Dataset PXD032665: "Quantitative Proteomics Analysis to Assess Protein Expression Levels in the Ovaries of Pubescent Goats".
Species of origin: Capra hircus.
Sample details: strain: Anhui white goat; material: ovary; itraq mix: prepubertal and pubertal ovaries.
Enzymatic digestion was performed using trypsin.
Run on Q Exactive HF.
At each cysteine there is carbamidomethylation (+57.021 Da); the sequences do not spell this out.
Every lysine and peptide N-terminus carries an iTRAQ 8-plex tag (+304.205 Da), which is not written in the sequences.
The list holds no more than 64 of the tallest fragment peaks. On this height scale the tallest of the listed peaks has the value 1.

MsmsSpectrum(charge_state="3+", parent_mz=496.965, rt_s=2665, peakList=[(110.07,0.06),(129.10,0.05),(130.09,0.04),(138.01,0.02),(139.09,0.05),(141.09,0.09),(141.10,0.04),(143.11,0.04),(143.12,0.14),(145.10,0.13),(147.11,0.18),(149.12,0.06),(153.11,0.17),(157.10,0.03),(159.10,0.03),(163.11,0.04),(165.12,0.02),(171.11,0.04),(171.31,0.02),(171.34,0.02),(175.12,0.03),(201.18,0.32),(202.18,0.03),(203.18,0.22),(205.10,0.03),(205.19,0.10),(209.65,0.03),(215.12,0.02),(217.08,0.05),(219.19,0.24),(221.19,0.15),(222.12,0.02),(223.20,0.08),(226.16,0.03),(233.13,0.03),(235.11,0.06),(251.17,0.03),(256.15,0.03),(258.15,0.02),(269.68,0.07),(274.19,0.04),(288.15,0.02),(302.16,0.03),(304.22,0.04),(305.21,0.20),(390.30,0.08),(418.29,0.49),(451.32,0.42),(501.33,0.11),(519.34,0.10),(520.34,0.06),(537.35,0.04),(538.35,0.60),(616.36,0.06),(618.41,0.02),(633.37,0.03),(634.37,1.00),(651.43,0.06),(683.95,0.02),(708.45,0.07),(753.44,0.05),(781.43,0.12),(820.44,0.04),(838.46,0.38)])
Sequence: LTDFGLSK (fair); ITDFGLSK (speculative)
The sequence fits with Ile and with Leu.
Neutral mass: 1487.873 Da
Matched peaks, assuming the first: 634.37 b(3), 538.35 y(2), 418.29 b(1), 451.32 y(1), 838.46 b(5), 305.21 whole tag, 143.12 internal GL-CO, 781.43 b(4), 501.33 b(2)-H2O, 519.34 b(2), 390.30 a(1), 708.45 y(4), 269.68 y(2)++, 616.36 b(3)-H2O, 520.34 y(2)-H2O, 651.43 y(3), 217.08 internal TD, 753.44 a(4), 820.44 b(5)-H2O, 171.11 internal GL, 226.16 y(1)++, 205.10 internal FG, 258.15 internal GLS